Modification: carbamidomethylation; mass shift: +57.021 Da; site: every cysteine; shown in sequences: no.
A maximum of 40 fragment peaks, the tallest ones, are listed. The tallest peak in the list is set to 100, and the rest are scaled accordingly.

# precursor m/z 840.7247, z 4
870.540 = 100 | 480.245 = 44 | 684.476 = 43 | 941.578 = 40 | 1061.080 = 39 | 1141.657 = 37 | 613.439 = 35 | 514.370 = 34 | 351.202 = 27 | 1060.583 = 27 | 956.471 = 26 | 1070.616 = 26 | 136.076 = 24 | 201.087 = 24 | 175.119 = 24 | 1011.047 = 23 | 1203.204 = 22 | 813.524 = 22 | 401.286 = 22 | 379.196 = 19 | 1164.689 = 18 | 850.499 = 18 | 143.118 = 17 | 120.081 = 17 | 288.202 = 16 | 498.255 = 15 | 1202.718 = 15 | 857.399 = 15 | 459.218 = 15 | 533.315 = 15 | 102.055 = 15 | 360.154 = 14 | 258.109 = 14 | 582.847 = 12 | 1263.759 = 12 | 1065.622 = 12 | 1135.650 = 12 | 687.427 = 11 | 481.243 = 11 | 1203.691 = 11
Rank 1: EPAVTPDFVPFVQLRPLNVVAEAGEAVLLLR
Assignment confidence: 98%
Modified residues: none
Elemental formula: C156H251N39O43
Calculated monoisotopic mass: 3358.8653 Da
Precursor error: +1.3 ppm
Explained intensity: 73%
Cleavages seen: 16 of 30
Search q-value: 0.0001
Taxon: Mus musculus
Order taken from the database: E1-T5, P6-F8, P10-N18
Annotated peaks: 102.06 -> a1 | 120.08 -> immonium F | 175.12 -> y1 | 201.09 -> int. AE | 258.11 -> int. EAG | 288.20 -> y2 | 360.15 -> int. PDF | 379.20 -> b4-18 | 401.29 -> y3 | 480.25 -> b5-18 | 498.26 -> b5 | 514.37 -> y4 | 613.44 -> y5 | 684.48 -> y6 | 813.52 -> y7 | 857.40 -> b8 | 870.54 -> y8 | 941.58 -> y9 | 956.47 -> b9 | 1011.05 -> b18^2+ | 1060.58 -> b19^2+ | 1061.08 -> b19^2+ iso1 | 1070.62 -> y10 | 1141.66 -> y11

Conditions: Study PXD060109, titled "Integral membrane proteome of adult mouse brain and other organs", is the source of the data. The specimen is from Mus musculus. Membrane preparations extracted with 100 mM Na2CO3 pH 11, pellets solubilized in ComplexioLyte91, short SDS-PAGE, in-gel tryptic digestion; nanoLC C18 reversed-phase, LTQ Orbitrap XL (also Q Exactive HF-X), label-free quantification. Recorded for this sample: genotype: wild type; material: intestine; extract: integral membrane fraction (carbonate-extracted); time: adult. Digestion of the proteins employed trypsin.